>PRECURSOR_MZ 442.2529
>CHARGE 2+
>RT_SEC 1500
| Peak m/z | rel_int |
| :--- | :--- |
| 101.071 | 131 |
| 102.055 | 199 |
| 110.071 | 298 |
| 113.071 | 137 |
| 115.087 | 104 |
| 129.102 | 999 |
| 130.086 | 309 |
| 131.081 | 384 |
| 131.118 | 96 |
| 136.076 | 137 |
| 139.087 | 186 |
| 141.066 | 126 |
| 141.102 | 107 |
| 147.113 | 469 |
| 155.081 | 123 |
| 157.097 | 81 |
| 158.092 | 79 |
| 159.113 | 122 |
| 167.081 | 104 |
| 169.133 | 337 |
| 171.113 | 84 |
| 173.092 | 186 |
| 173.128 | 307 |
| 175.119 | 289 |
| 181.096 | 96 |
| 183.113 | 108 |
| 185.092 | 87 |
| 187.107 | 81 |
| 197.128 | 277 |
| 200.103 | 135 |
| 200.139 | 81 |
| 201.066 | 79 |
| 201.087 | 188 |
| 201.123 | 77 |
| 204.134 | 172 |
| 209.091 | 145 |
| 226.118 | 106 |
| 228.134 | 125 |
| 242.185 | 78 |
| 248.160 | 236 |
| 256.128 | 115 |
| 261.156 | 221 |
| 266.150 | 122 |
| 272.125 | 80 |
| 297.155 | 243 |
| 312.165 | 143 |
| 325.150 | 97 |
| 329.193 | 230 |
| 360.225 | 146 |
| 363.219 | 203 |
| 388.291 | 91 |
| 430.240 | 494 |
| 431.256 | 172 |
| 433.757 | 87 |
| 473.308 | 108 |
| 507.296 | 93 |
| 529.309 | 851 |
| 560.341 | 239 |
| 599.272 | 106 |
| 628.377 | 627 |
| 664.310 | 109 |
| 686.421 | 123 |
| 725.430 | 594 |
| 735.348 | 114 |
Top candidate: (cam)-TPVVTPGR 0.85
Chemical formula: C38H66N12O12
Error: -1.2 ppm
Bond coverage: 6 of 7
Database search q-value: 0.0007
Residues whose order the peaks leave open: P6-G7
Annotated peaks:
175.119 y1
329.193 y3
430.240 y4
529.309 y5
628.377 y6
725.430 y7
363.219 y7²⁺
256.128 b2
158.092 y1-NH3
312.165 y3-NH3
131.081 a1
228.134 a2

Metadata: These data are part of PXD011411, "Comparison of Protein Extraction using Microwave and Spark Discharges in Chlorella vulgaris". The sample was sourced from Chlorella vulgaris. The study compares protein extraction from the green alga Chlorella vulgaris by classical microwave treatment and by a self-developed spark discharge (plasma), and looks at protein modifications to judge which method is gentler. Proteins were recovered from the supernatant and the pellet, processed either directly after treatment or after 2 h incubation on ice. Sample conditions: material: whole cells; treatment: spark discharge; extract: pellet; time: directly processed. For digestion, trypsin was used. Fragment spectra were generated by HCD and measured on Q Exactive.